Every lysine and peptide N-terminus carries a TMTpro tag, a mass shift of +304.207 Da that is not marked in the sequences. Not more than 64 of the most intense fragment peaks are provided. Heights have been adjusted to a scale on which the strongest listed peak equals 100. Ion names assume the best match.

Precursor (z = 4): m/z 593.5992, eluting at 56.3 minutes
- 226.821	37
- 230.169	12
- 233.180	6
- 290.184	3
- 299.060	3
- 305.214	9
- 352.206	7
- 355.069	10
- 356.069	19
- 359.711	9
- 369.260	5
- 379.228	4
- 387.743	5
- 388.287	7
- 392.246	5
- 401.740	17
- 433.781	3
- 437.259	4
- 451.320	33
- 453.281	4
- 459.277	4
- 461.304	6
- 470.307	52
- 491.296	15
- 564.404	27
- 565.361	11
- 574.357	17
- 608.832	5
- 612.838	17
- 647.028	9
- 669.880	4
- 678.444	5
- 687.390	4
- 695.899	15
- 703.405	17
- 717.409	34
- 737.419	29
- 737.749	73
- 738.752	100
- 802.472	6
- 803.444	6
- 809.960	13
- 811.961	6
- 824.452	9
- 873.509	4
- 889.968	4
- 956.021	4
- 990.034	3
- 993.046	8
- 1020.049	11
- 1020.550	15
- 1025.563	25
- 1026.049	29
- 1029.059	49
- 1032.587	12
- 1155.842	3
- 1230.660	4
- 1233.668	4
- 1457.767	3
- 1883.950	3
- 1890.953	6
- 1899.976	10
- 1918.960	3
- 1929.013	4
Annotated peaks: {"y1": 451.320, "y2": 565.361, "y3": 678.444, "y7^2+": 574.357, "y9^2+": 695.899, "b1^2+": 369.260, "b2^2+": 433.781, "b3^2+": 491.296, "b5^2+": 612.838, "y9-NH3^2+": 687.390, "b8-NH3^2+": 803.444, "whole tag": 305.214}
Peptide call: KEDNELREALNK, 0.99
Modified residues: only the fixed ones | Calculated monoisotopic mass: 2370.3689 Da | Mass error: -0.5 ppm | Intensity explained: 16% | Bond coverage: 7 of 11 | Precursor neutral mass: 2370.368 Da | Order not fixed by the main ion series: N4-E5, L6-A9

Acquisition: For digestion, trypsin was used. The experiment used Orbitrap Fusion Lumos as its mass spectrometer.